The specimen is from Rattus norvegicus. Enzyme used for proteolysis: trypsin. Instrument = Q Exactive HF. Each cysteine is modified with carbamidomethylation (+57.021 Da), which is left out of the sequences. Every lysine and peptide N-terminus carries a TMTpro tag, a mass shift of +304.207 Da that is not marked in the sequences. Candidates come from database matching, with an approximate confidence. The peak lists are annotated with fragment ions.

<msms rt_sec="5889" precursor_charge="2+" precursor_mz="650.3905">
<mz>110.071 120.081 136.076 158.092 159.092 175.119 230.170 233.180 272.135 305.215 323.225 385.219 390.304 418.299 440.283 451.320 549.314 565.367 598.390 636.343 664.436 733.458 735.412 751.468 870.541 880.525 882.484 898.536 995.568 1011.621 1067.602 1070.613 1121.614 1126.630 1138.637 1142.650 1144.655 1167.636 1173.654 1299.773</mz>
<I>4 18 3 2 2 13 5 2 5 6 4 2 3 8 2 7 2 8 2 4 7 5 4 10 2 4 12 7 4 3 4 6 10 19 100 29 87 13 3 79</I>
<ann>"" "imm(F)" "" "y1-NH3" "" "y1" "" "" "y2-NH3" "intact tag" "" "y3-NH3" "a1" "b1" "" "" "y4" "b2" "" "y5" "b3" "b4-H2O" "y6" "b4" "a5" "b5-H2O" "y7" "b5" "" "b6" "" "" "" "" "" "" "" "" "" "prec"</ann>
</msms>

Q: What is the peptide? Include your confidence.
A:
* LFVSFLNR - very strong, 99%

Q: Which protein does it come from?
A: Sphingomyelin phosphodiesterase 4 (Smpd4, A0A8I6B4V4), residues 473 to 480.

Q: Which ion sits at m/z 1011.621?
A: For m/z 1011.621, the assignment is b6: the first 6 residues (LFVSFL), charge 1+.

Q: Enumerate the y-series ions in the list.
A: y1, y4, y5, y6 and y7.

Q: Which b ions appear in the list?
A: b1, b2, b3, b4, b5 and b6.